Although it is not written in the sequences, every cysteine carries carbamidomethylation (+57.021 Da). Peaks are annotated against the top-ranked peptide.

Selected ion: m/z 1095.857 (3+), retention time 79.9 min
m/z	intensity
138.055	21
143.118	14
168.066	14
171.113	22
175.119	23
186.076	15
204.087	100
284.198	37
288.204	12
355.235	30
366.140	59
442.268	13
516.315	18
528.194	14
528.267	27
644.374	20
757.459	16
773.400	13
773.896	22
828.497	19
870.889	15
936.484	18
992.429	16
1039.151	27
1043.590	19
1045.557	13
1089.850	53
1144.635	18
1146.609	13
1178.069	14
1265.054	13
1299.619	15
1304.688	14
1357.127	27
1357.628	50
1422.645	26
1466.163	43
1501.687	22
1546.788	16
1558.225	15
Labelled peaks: y1 (175.12), y2 (288.20), y4 (516.32), y5 (644.37), y6 (757.46), y7 (828.50), y9 (1043.59), y10 (1144.64), y15^2 (773.40), y22^2 (1178.07), y24^2 (1299.62), y25^2 (1357.13), y26^2 (1422.65), y27^2 (1466.16), y28^2 (1501.69), y29^2 (1558.23), y29^3 (1039.15), b2 (171.11), b3 (284.20), b4 (355.24), b5 (442.27), b16^2 (870.89), b19^2 (992.43), b25^2 (1265.05), a2 (143.12), prec-18^3 (1089.85), y15^2 M+1 (773.90), y25^2 M+1 (1357.63)
Best match: AVLASMDNEN(+0.98)MHTPDIGGQ(+0.98)GTTSQAIQDIIR
Assignment confidence: tentative
Also possible: AVLASMDN(+0.98)ENMHTPDIGGQ(+0.98)GTTSQAIQDIIR (doubtful)
Positional isomers that this scan does not fully resolve.

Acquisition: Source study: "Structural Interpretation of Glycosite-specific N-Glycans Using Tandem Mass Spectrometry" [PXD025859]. The sample: organism: Mus musculus; material: brain; treatment: sialidase. Proteins were proteolysed with trypsin. MS instrument: Orbitrap Fusion Lumos | fragmentation: HCD.